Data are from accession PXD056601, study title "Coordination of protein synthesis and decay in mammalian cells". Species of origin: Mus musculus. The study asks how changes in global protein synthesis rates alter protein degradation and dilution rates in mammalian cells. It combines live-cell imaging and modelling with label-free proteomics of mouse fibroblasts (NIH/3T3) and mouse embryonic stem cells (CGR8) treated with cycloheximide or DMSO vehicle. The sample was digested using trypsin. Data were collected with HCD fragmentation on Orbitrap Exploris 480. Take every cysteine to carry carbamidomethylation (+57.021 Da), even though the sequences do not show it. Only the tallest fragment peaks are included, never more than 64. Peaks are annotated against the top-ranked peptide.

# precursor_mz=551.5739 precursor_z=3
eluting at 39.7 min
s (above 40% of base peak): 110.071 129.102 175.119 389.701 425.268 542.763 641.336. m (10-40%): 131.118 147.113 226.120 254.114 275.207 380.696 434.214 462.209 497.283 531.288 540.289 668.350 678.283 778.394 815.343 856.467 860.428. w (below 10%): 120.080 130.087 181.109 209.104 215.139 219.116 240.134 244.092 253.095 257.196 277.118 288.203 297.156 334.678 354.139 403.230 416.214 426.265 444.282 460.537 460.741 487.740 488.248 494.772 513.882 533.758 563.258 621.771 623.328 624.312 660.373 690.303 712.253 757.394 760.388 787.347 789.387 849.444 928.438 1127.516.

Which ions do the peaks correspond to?
175.119 y1 +R | 403.230 y3 +LD | 531.288 y4 +Q | 668.350 y5 +H | 334.678 y5 2+ | 1127.516 y9 | 621.771 y10 2+ +D | 690.303 y11 2+ +H | 460.537 y11 3+ | 513.882 y12 3+ +C | 110.071 imm H

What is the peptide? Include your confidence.
LCHDTNEDHQLDR
Estimated confidence: 99%